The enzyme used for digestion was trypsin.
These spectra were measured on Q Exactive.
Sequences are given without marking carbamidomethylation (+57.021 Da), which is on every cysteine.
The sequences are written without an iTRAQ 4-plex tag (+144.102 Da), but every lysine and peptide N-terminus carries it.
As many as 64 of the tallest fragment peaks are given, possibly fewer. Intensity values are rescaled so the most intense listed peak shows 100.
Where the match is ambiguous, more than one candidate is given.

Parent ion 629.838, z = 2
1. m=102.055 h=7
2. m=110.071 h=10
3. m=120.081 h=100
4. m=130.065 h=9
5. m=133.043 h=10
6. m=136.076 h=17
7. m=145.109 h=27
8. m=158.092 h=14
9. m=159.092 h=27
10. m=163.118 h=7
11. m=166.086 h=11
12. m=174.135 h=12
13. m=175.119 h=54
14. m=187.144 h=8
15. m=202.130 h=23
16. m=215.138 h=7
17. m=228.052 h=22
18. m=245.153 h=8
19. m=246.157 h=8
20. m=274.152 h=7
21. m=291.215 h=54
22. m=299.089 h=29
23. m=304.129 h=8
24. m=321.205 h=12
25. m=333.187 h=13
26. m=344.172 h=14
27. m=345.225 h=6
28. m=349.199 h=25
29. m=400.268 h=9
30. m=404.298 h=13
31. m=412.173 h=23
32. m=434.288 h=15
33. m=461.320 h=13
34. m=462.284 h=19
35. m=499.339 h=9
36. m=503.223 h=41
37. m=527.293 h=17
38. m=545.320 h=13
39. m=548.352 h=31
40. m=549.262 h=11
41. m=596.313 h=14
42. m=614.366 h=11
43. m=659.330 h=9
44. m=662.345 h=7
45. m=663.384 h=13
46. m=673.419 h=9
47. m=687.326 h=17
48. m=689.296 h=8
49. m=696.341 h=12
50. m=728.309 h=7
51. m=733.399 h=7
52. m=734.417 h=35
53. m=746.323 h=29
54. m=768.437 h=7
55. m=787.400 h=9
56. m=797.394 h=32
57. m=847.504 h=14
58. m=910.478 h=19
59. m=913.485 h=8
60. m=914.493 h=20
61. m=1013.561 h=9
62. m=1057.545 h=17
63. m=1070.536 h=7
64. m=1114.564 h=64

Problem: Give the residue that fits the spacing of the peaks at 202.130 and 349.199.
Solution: It works out to 147.069, which fits phenylalanine (F) (residue mass 147.068).

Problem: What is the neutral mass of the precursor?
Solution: It comes to 1257.661 Da, via (m/z − 1.00728) × 2.

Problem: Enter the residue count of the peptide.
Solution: Its length is 9 residues.

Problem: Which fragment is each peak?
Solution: 175.119 y1, 696.341 y5, 797.394 y6, 910.478 y7, 1057.545 y8, 202.130 b1, 349.199 b2, 462.284 b3, 158.092 y1-NH3, 344.172 y2-NH3, 545.320 b4-H2O, 733.399 b6-H2O, 174.135 a1, 321.205 a2, 434.288 a3, 120.081 imm. F, 159.092 imm. W, 145.109 whole tag

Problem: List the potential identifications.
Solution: GFLTTSFWR
Match probability: 99%
Other candidates: none

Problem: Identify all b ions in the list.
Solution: b1, b2 and b3.

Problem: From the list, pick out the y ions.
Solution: y1, y5, y6, y7 and y8.

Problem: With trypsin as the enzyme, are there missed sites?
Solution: None present.

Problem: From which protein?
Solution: mRNA export factor GLE1 (Gle1, Q8R322), residues 690 to 698.